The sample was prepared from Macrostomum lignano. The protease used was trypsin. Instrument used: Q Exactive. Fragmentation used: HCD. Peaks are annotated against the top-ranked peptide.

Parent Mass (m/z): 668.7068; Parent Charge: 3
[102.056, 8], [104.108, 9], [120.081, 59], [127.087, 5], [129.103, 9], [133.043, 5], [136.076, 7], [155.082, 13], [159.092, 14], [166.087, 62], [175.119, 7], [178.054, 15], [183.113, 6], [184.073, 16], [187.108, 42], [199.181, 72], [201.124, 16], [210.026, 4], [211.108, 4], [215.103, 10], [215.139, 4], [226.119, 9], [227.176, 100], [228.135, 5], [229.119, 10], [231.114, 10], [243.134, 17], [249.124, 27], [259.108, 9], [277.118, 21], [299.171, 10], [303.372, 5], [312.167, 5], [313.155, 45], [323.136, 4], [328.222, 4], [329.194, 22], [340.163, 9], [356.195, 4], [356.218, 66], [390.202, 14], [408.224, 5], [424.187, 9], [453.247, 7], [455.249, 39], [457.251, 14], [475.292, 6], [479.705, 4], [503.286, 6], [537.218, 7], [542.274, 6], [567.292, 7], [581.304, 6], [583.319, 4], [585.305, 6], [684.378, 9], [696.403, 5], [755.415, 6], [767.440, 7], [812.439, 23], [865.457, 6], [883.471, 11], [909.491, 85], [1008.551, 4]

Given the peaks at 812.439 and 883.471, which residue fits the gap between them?
The two peaks differ by 71.032; this matches alanine (A), residue mass 71.037.

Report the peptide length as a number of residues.
19 residues long.

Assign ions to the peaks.
175.12 -> y1, 329.19 -> y3, 457.25 -> y4, 684.38 -> y6, 755.42 -> y7, 909.49 -> y9, 455.25 -> y9++, 1008.55 -> y10, 229.12 -> b2, 585.31 -> b5, 812.44 -> b7, 883.47 -> b8, 312.17 -> y3-NH3, 211.11 -> b2-H2O, 567.29 -> b5-H2O, 865.46 -> b8-H2O, 102.06 -> a1, 201.12 -> a2, 226.12 -> internal PGA, 299.17 -> internal INA, 340.16 -> internal PGAN, 356.20 -> internal NIQ, 453.25 -> internal NIQP, 581.30 -> internal PGANIQ, 159.09 -> imm. W

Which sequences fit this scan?
1. EVIGWINALVPGANIQPGR: 0.99

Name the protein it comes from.
Calponin (BOX15_Mlig024485g1, A0A267EGI1), residues 29 to 47 (shared; other genes: 5).

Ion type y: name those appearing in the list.
y1, y3, y4, y6, y7, y9 and y10.

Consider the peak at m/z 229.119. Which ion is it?
The peak at m/z 229.119 belongs to b2, i.e. the first 2 residues (EV), charge 1+.